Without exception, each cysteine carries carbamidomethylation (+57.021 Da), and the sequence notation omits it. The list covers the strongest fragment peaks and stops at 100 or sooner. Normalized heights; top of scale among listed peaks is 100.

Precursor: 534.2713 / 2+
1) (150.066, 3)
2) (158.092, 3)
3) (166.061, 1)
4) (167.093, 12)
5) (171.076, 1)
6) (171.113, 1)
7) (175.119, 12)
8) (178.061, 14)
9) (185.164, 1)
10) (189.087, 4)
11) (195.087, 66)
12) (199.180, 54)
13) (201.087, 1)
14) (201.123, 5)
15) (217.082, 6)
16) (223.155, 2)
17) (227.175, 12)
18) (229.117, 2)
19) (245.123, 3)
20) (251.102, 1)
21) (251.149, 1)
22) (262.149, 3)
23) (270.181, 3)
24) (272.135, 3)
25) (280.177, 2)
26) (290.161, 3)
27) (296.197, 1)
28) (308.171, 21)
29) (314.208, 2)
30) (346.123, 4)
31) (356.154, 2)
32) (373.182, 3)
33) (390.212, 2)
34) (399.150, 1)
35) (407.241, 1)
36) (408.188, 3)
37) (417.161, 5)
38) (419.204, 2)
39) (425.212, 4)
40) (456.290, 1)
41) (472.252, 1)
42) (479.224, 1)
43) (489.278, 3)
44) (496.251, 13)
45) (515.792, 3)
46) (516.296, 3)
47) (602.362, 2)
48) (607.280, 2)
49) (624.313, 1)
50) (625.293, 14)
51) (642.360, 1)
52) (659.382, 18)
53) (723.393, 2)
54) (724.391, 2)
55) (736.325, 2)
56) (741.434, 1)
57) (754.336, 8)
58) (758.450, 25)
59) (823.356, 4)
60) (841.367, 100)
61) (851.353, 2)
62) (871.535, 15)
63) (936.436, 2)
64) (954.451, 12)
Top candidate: IISEEAYSR
Chance of being right: 0.99
Alternatives: none in contention
Modified residues: none
Monoisotopic mass: 1066.5295 Da
Mass error: -1.3 ppm
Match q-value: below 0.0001
Taxon: Ruegeria pomeroyi
Residues whose order the peaks leave open: none
Matched peaks:
158.09,y1-NH3
175.12,y1
189.09,int(SE-CO)
199.18,a2
201.09,int(EA)
201.12,int(IS)
217.08,int(SE)
227.18,b2
245.12,y2-NH3
251.10,int(YS)
262.15,y2
296.20,b3-H2O
314.21,b3
346.12,int(SEE)
408.19,y3-NH3
417.16,int(SEEA)
425.21,y3
479.22,y4-NH3
496.25,y4
607.28,y5-H2O
625.29,y5
736.33,y6-H2O
754.34,y6
823.36,y7-H2O
841.37,y7
936.44,y8-H2O
954.45,y8
Another precursor seems to contribute: GHIVGIVTNR [z=2] - b2 195.09, b3 308.17, y3 390.21, b4 407.24, y4 489.28, y5 602.36, y6 659.38, y7 758.45, y8 871.54

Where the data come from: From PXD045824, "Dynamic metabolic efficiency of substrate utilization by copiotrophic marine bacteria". The study covers Alteromonas macleodii and Ruegeria pomeroyi DSS-3. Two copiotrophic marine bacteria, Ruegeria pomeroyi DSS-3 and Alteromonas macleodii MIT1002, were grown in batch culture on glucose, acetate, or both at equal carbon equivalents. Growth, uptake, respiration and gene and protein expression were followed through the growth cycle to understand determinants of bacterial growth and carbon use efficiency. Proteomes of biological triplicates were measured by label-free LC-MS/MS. Recorded for this sample: strain: DSS-3; material: cells; medium: acetate. Proteolysis was carried out with trypsin. Instrument of acquisition: Orbitrap Fusion.